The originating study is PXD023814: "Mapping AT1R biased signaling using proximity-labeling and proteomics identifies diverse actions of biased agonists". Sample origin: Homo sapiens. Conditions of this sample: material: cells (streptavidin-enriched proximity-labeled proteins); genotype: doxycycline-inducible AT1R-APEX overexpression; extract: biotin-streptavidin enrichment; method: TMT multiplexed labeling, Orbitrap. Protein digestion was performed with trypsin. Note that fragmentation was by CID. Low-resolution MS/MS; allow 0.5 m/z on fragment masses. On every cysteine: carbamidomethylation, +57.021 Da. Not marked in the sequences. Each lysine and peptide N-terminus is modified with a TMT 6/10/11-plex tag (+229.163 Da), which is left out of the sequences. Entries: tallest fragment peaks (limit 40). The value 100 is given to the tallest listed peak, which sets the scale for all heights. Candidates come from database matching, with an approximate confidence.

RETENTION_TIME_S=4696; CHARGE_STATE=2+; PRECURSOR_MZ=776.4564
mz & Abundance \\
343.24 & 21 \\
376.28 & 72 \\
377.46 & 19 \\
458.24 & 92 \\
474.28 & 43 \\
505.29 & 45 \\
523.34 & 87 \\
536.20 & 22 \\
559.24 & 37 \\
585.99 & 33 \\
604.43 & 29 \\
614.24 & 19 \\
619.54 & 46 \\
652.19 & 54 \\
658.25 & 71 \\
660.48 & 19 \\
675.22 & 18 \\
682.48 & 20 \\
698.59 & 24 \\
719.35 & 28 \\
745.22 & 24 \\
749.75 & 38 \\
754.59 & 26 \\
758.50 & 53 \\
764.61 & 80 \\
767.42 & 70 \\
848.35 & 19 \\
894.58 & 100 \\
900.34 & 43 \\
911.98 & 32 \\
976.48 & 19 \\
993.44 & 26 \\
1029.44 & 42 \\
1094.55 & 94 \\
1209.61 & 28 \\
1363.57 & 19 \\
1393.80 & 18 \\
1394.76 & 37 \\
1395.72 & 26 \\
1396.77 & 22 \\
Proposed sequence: LDTVLEEFK
Estimated confidence: confident
Molecular formula: C66[13C]8H120N12[15N]2O21 | Error: +1.3 ppm | Organism: Homo sapiens | Order not shown by the fragments: L5-E6
Peak labels:
894.58  y5
1094.55  y7
458.24  b2
523.34  y2
376.28  y1
658.25  b4
767.42  parent-H2O++
652.19  y3
505.29  y2-H2O
900.34  b6
1029.44  b7
559.24  b3
1209.61  y8
993.44  y6
343.24  b1
976.48  y6-NH3
377.46  y1 iso1